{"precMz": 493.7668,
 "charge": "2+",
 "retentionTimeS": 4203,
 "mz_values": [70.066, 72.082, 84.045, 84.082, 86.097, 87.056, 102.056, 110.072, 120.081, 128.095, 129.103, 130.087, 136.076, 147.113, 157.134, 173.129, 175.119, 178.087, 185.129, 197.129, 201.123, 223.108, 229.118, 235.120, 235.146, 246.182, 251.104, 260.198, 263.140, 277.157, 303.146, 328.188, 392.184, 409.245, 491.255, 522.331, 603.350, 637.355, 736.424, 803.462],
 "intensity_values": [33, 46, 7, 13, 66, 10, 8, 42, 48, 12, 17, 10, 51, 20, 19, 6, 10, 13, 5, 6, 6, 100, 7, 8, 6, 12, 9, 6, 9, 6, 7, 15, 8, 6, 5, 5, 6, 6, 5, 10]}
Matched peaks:
y1: 147.11
y2: 246.18
y3: 409.25
y4: 522.33
y5: 637.36
y6: 736.42
b2: 251.10
y1-H2O: 129.10
y1-NH3: 130.09
a2: 223.11
int(DL-CO): 201.12
int(DL): 229.12
int(YV-CO): 235.15
int(YV): 263.14
int(LY): 277.16
int(VDL): 328.19
int(DLY): 392.18
imm(V): 72.08
imm(K-NH3): 84.08
imm(L/I): 86.10
imm(Y): 136.08
Best candidate: SYVDLYVK (confidence 0.99)
Mods: none; Elemental formula: C47H71N9O14; Theoretical neutral mass: 985.5120 Da; Mass error: +7.1 ppm; Matched intensity: 62%; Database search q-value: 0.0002; Protein's organism: Homo sapiens; Neutral mass: 985.519 Da; Order not fixed by the main ion series: S1-Y2

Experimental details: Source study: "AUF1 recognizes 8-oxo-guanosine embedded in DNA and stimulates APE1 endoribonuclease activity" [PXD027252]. The sample comes from Homo sapiens. The peptides come from proteins digested with trypsin. Recorded with HCD fragmentation (instrument: Q Exactive).